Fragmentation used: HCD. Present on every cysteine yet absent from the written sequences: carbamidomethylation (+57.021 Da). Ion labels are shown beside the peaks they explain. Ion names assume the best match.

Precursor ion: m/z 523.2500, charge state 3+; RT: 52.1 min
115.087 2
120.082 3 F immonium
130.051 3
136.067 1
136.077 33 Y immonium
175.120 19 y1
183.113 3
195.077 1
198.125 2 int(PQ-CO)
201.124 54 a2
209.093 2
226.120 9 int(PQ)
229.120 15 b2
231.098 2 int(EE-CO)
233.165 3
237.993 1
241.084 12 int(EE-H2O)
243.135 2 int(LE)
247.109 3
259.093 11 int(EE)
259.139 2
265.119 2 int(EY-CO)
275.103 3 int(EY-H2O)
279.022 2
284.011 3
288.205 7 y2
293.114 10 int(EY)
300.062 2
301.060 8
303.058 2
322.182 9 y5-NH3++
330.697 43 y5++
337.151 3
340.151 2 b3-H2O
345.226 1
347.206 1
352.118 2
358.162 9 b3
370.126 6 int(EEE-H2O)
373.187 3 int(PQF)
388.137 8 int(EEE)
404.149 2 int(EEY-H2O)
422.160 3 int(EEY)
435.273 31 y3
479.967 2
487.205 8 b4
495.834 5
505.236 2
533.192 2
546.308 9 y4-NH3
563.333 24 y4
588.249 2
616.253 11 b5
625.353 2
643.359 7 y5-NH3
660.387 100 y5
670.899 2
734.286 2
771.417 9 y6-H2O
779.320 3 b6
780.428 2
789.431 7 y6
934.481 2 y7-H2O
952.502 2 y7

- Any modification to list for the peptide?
  Modifications to report: none.

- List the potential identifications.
  DLEEEYEPQFLR
Est. probability: 99%

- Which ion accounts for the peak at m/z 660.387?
  Identity of m/z 660.387: y5 - the last 5 residues (PQFLR), charge 1+.

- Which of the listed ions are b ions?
  b2, b3, b4, b5 and b6.

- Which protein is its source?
  Syncoilin (SYNC, Q9H7C4), residues 338 to 349.